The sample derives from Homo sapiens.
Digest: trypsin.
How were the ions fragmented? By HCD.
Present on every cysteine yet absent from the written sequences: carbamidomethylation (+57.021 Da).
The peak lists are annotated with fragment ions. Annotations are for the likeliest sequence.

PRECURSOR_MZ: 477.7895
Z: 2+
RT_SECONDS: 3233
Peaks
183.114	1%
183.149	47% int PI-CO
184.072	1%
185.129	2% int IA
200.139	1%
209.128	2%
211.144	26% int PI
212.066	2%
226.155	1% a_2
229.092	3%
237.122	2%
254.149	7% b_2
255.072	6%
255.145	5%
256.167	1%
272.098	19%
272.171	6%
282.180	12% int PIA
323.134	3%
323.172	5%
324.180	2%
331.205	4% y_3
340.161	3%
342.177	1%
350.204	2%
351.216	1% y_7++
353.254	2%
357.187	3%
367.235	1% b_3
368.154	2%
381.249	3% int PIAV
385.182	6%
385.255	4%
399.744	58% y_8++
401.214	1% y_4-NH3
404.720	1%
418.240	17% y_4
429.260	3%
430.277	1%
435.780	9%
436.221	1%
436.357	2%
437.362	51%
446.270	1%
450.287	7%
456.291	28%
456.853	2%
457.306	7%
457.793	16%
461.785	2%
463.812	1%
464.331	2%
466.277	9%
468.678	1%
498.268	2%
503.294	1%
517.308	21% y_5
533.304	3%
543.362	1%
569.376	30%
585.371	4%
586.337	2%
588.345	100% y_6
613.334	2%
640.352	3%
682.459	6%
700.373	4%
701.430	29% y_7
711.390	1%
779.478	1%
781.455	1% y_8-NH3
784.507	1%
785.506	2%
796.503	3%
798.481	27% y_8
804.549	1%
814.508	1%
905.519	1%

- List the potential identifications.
  - [Carbamyl]-IPIAVSGVR 0.99

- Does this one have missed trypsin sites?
  No site was missed.